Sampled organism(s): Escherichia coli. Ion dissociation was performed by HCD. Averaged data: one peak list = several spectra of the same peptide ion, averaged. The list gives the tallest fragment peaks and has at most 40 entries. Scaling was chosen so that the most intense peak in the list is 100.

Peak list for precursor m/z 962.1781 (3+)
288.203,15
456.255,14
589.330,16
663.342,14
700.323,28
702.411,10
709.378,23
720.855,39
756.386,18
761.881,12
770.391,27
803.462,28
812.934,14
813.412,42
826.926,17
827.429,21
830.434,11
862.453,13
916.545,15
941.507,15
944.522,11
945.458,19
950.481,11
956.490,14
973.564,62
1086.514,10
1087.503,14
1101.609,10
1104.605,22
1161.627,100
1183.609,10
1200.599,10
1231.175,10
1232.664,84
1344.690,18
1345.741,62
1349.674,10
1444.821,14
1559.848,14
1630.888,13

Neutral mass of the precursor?
It is 2883.512 Da, since (m/z − 1.00728) × 3 gives that value.

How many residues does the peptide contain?
Number of residues: 27.

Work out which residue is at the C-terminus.
Arginine (R).

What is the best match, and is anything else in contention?
ARIDEDLKNQAADVLAGMGLTISDLVR
Assignment confidence: 0.99

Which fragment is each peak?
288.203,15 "?"
456.255,14 "b4"
589.330,16 "y5"
663.342,14 "b12^2+"
700.323,28 "b6"
702.411,10 "y6"
709.378,23 "?"
720.855,39 "b13^2+"
756.386,18 "?"
761.881,12 "b14-17^2+"
770.391,27 "b14^2+"
803.462,28 "y7"
812.934,14 "?"
813.412,42 "b7"
826.926,17 "b15^2+"
827.429,21 "b15^2+ 13C"
830.434,11 "?"
862.453,13 "b16^2+"
916.545,15 "y8"
941.507,15 "b8"
944.522,11 "?"
945.458,19 "?"
950.481,11 "?"
956.490,14 "b18^2+"
973.564,62 "y9"
1086.514,10 "?"
1087.503,14 "?"
1101.609,10 "?"
1104.605,22 "y10"
1161.627,100 "y11"
1183.609,10 "b10"
1200.599,10 "?"
1231.175,10 "?"
1232.664,84 "y12"
1344.690,18 "?"
1345.741,62 "y13"
1349.674,10 "?"
1444.821,14 "y14"
1559.848,14 "y15"
1630.888,13 "y16"

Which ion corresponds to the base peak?
The identity of the m/z 1161.627 peak is y11: the last 11 residues (GMGLTISDLVR), charge 1+.

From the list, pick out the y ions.
y5, y6, y7, y8, y9, y10, y11, y12, y13, y14, y15 and y16.